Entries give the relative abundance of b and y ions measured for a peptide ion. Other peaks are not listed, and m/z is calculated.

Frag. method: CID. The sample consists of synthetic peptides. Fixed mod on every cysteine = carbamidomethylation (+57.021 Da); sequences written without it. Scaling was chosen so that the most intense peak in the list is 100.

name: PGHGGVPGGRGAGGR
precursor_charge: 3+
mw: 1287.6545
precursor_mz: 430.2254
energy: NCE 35
peaks:
  145.085: 1  # y3^2
  155.081: 1  # b2
  175.085: 1  # b4^2
  175.119: 1  # y1
  232.140: 1  # y2
  253.130: 1  # b6^2
  287.164: 1  # y6^2
  289.162: 1  # y3
  292.140: 10  # b3
  330.167: 1  # b8^2
  344.186: 1  # y8^2
  349.162: 4  # b4
  360.199: 2  # y4
  392.712: 22  # y9^2
  417.220: 4  # y5
  436.728: 1  # b10^2
  442.246: 3  # y10^2
  465.239: 1  # b11^2
  470.757: 24  # y11^2
  499.268: 100  # y12^2
  500.757: 2  # b12^2
  505.252: 8  # b6
  529.268: 1  # b13^2
  557.779: 2  # b14^2
  567.797: 23  # y13^2
  596.308: 13  # y14^2
  602.305: 2  # b7
  630.343: 1  # y7
  659.326: 1  # b8
  716.347: 1  # b9
  784.417: 1  # y9
  1000.507: 1  # b12

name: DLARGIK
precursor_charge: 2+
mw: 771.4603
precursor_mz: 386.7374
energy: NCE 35
peaks:
  147.113: 19  # y1
  229.118: 11  # b2
  237.163: 1  # y4^2
  257.143: 3  # b5^2
  260.197: 6  # y2
  272.682: 5  # y5^2
  300.155: 5  # b3
  313.685: 3  # b6^2
  317.218: 6  # y3
  329.224: 100  # y6^2
  456.257: 9  # b4
  473.319: 11  # y4
  513.278: 5  # b5
  544.357: 40  # y5
  626.362: 52  # b6
  657.441: 1  # y6

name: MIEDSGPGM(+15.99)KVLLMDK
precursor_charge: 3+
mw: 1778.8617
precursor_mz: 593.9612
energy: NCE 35
peaks:
  197.094: 1  # y3^2
  245.132: 4  # b2
  262.140: 1  # y2
  310.178: 1  # y5^2
  374.174: 1  # b3
  393.180: 1  # y3
  423.760: 1  # y7^2
  489.201: 2  # b4
  497.277: 1  # y8^2
  506.264: 2  # y4
  525.788: 1  # y9^2
  531.733: 1  # b10^2
  576.233: 8  # b5
  581.268: 3  # b11^2
  602.825: 2  # y11^2
  619.348: 2  # y5
  633.255: 1  # b6
  637.810: 1  # b12^2
  646.341: 9  # y12^2
  694.352: 1  # b13^2
  703.855: 12  # y13^2
  718.417: 1  # y6
  730.308: 1  # b7
  759.872: 8  # b14^2
  768.376: 100  # y14^2
  787.329: 3  # b8
  817.385: 3  # b15^2
  824.918: 16  # y15^2
  846.512: 1  # y7
  934.365: 1  # b9
  993.547: 1  # y8
  1050.569: 1  # y9
  1062.459: 1  # b10
  1147.621: 1  # y10
  1274.612: 1  # b12
  1387.696: 1  # b13

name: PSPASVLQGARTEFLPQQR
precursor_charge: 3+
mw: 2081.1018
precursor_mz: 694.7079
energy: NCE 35
peaks:
  216.122: 1  # y3^2
  264.648: 1  # y4^2
  282.145: 1  # b3
  303.178: 1  # y2
  321.190: 1  # y5^2
  353.182: 1  # b4
  394.724: 1  # y6^2
  431.236: 1  # y3
  440.214: 1  # b5
  459.246: 1  # y7^2
  509.769: 1  # y8^2
  528.289: 12  # y4
  532.796: 2  # b11^2
  539.282: 2  # b6
  583.320: 1  # b12^2
  587.820: 6  # y9^2
  623.339: 3  # y10^2
  641.373: 4  # y5
  647.841: 8  # b13^2
  651.849: 12  # y11^2
  652.366: 12  # b7
  715.879: 9  # y12^2
  721.375: 4  # b14^2
  772.421: 18  # y13^2
  777.917: 4  # b15^2
  780.425: 2  # b8
  788.441: 6  # y6
  821.955: 5  # y14^2
  826.444: 1  # b16^2
  837.446: 1  # b9
  865.471: 19  # y15^2
  890.473: 1  # b17^2
  900.989: 6  # y16^2
  908.484: 1  # b10
  917.484: 1  # y7
  949.516: 100  # y17^2
  954.502: 2  # b18^2
  993.032: 4  # y18^2
  1018.532: 1  # y8
  1064.585: 1  # b11
  1165.632: 1  # b12
  1174.633: 1  # y9
  1294.675: 1  # b13
  1302.691: 1  # y11
  1554.828: 1  # b15

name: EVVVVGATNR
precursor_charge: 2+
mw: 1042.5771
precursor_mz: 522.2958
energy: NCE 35
peaks:
  175.119: 7  # y1
  229.118: 15  # b2
  259.638: 1  # y5^2
  289.162: 10  # y2
  309.172: 2  # y6^2
  328.187: 25  # b3
  358.706: 4  # y7^2
  390.210: 33  # y3
  408.240: 8  # y8^2
  427.255: 49  # b4
  461.247: 20  # y4
  518.268: 7  # y5
  526.324: 14  # b5
  583.345: 10  # b6
  617.337: 100  # y6
  654.382: 9  # b7
  716.405: 39  # y7
  755.430: 5  # b8
  815.473: 27  # y8
  869.473: 1  # b9
  914.542: 1  # y9

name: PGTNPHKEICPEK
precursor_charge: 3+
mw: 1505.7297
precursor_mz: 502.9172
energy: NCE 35
peaks:
  147.113: 2  # y1
  155.081: 4  # b2
  187.108: 1  # y3^2
  256.129: 2  # b3
  267.123: 1  # y4^2
  276.155: 2  # y2
  302.646: 6  # b6^2
  323.665: 1  # y5^2
  366.693: 15  # b7^2
  370.172: 8  # b4
  373.208: 10  # y3
  388.186: 2  # y6^2
  431.214: 9  # b8^2
  452.234: 32  # y7^2
  467.225: 17  # b5
  487.756: 22  # b9^2
  520.763: 10  # y8^2
  533.239: 7  # y4
  567.772: 11  # b10^2
  569.290: 24  # y9^2
  604.284: 16  # b6
  616.298: 4  # b11^2
  626.311: 5  # y10^2
  646.323: 14  # y5
  676.835: 19  # y11^2
  680.819: 30  # b12^2
  705.346: 100  # y12^2
  732.379: 1  # b7
  775.365: 29  # y6
  861.421: 1  # b8
  903.460: 10  # y7
  974.505: 1  # b9
  1040.519: 1  # y8
  1134.536: 1  # b10
  1137.572: 1  # y9

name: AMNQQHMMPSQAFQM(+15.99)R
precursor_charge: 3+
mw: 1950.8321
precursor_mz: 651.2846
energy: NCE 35
peaks:
  203.085: 2  # b2
  225.610: 1  # y3^2
  299.144: 2  # y4^2
  317.128: 1  # b3
  322.154: 4  # y2
  355.656: 2  # b6^2
  398.692: 5  # y6^2
  421.176: 3  # b7^2
  442.208: 3  # y7^2
  445.186: 5  # b4
  450.213: 15  # y3
  486.696: 14  # b8^2
  490.735: 100  # y8^2
  535.222: 6  # b9^2
  556.255: 11  # y9^2
  573.245: 7  # b5
  578.738: 11  # b10^2
  597.281: 35  # y4
  621.775: 6  # y10^2
  642.768: 45  # b11^2
  668.318: 21  # y5
  678.286: 26  # b12^2
  690.305: 4  # y11^2
  710.304: 5  # b6
  751.820: 5  # b13^2
  754.334: 7  # y12^2
  796.377: 16  # y6
  815.850: 6  # b14^2
  818.363: 7  # y13^2
  841.344: 5  # b7
  875.385: 46  # y14^2
  883.409: 7  # y7
  889.367: 7  # b15^2
  940.905: 1  # y15^2
  972.385: 52  # b8
  980.462: 23  # y8
  1069.438: 3  # b9
  1111.502: 2  # y9
  1156.470: 4  # b10
  1242.543: 1  # y10
  1284.528: 1  # b11
  1355.565: 1  # b12

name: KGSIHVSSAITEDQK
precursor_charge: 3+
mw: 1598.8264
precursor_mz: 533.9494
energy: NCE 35
peaks:
  186.124: 1  # b2
  260.124: 1  # y4^2
  262.153: 15  # b5^2
  273.156: 1  # b3
  275.171: 33  # y2
  310.648: 3  # y5^2
  311.687: 23  # b6^2
  355.203: 36  # b7^2
  367.190: 9  # y6^2
  386.240: 5  # b4
  390.198: 27  # y3
  398.719: 12  # b8^2
  402.709: 2  # y7^2
  434.238: 53  # b9^2
  446.225: 3  # y8^2
  489.741: 3  # y9^2
  490.780: 77  # b10^2
  519.241: 25  # y4
  523.299: 52  # b5
  539.275: 1  # y10^2
  541.304: 5  # b11^2
  605.825: 12  # b12^2
  607.804: 3  # y11^2
  620.289: 100  # y5
  622.367: 12  # b6
  663.338: 65  # b13^2
  664.346: 29  # y12^2
  707.862: 2  # y13^2
  709.399: 9  # b7
  727.368: 27  # b14^2
  733.373: 57  # y6
  736.373: 76  # y14^2
  796.431: 5  # b8
  804.410: 21  # y7
  867.468: 20  # b9
  891.442: 30  # y8
  978.474: 46  # y9
  980.552: 13  # b10
  1077.542: 4  # y10
  1081.600: 1  # b11
  1325.670: 1  # b13

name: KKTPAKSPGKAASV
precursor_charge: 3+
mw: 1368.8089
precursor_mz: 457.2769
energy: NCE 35
peaks:
  205.118: 5  # y2
  257.197: 8  # b2
  276.155: 4  # y3
  315.184: 100  # y7^2
  327.719: 58  # b6^2
  358.701: 59  # y8^2
  371.235: 41  # b7^2
  419.761: 4  # b8^2
  422.748: 11  # y9^2
  448.272: 60  # b9^2
  506.793: 11  # y11^2
  512.319: 8  # b10^2
  526.335: 16  # b5
  532.309: 15  # y6
  557.317: 25  # y12^2
  583.356: 8  # b12^2
  621.364: 98  # y13^2
  626.872: 13  # b13^2
  629.362: 70  # y7
  654.430: 48  # b6
  716.394: 36  # y8